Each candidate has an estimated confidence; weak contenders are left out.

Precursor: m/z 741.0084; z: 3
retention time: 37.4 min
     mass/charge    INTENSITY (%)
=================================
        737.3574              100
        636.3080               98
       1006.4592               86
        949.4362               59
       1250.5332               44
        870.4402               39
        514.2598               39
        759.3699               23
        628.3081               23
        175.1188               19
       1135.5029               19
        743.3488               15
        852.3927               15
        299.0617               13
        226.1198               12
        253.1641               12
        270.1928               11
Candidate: LREDNNKTDEGPDTPSYNR (0.99)
Chemical formula: C90H141N29O37; Theoretical neutral mass: 2220.0043 Da; Intensity explained: 90%; Bonds covered: 12 of 18; Protein match: Centrosomal protein of 170 kDa (Cep170, Q6A065); Residues: 899-917; Species: Mus musculus
Ions assigned: 175.1188 = y1; 253.1641 = b2-NH3; 270.1928 = b2; 514.2598 = b4; 628.3081 = b5; 636.3080 = y5; 737.3574 = y6; 852.3927 = y7; 870.4402 = b7; 949.4362 = y8; 1006.4592 = y9; 1135.5029 = y10; 1250.5332 = y11

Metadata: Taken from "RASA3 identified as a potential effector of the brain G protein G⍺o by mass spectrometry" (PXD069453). Material from Mus musculus was analysed. Enzyme used for proteolysis: trypsin. Tandem mass spectra were obtained on Q Exactive Plus.